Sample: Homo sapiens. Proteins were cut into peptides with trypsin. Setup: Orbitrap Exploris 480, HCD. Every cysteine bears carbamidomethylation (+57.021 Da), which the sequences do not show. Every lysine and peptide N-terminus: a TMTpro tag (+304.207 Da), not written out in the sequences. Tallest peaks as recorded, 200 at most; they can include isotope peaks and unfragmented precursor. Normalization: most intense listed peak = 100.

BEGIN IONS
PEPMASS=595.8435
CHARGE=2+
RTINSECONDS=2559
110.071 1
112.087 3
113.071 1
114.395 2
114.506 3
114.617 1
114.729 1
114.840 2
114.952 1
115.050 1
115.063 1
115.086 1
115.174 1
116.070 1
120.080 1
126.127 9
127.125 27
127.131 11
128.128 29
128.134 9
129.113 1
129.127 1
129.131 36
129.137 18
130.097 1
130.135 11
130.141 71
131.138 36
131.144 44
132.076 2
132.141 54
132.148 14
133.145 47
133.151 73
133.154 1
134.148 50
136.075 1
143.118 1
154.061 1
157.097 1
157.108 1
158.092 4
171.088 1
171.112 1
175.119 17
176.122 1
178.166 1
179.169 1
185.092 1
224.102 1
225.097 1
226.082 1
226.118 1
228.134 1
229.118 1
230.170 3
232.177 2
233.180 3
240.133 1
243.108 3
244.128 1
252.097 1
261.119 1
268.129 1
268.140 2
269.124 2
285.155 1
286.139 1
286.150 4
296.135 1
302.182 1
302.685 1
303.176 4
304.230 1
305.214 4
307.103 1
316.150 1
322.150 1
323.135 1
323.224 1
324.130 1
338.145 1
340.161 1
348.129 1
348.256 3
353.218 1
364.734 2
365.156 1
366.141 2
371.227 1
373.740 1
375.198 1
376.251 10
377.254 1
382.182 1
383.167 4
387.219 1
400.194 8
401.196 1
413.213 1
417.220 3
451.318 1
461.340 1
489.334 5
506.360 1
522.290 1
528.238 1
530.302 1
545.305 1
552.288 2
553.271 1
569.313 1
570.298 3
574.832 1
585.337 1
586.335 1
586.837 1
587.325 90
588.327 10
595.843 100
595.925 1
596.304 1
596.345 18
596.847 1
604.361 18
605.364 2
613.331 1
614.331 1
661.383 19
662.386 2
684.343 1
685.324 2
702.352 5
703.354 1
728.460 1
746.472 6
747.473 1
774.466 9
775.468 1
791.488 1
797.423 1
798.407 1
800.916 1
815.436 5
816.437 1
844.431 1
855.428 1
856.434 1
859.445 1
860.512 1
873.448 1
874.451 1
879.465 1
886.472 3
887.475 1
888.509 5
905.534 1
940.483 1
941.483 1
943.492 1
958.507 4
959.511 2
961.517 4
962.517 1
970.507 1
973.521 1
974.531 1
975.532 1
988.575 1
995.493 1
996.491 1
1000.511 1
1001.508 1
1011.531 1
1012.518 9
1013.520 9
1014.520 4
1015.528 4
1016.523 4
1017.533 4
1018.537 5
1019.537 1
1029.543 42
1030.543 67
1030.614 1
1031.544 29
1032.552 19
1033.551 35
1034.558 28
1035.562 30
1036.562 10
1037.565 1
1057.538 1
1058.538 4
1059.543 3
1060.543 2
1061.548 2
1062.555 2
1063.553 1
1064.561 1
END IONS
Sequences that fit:
1) AIDGINQR (0.99)
Modified residues: only the fixed ones | Molecular formula: C44[13C]7H88N14[15N]2O16 | Calculated mass: 1189.6740 Da | Explained intensity: 69% | Species: Homo sapiens | Precursor neutral mass: 1189.672 Da | Stretches of unproven order: none
Peak annotations:
175.119  y1
303.176  y2
417.220  y3
530.302  y4
587.325  y5
702.352  y6
815.436  y7
376.251  b1
489.334  b2
604.361  b3
661.383  b4
774.466  b5
888.509  b6
157.108  y1-H2O
158.092  y1-NH3
286.150  y2-NH3
400.194  y3-NH3
570.298  y5-NH3
684.343  y6-H2O
685.324  y6-NH3
797.423  y7-H2O
798.407  y7-NH3
348.256  a1
461.340  a2
746.472  a5
860.512  a6
586.837  p-H2O++
595.843  p++
143.118  int(GI-CO)
171.112  int(GI)
228.134  int(IN)
229.118  int(ID)
243.108  int(NQ)
285.155  int(GIN)
286.139  int(IDG)
413.213  int(GINQ)
112.087  immonium R-NH3
129.113  immonium R
305.214  whole tag
126.127  reporter
127.125  reporter
127.131  reporter
128.128  reporter
128.134  reporter
129.127  reporter
129.131  reporter
129.137  reporter
130.135  reporter
130.141  reporter
131.138  reporter
131.144  reporter
132.141  reporter
132.148  reporter
133.145  reporter
133.151  reporter
133.154  reporter
134.148  reporter
176.122  y1 M+1
377.254  b1 M+1
401.196  y3-NH3 M+1
588.327  y5 M+1
596.345  p++ M+1
596.847  p++ M+2
605.364  b3 M+1
662.386  b4 M+1
703.354  y6 M+1
747.473  a5 M+1
775.468  b5 M+1
816.437  y7 M+1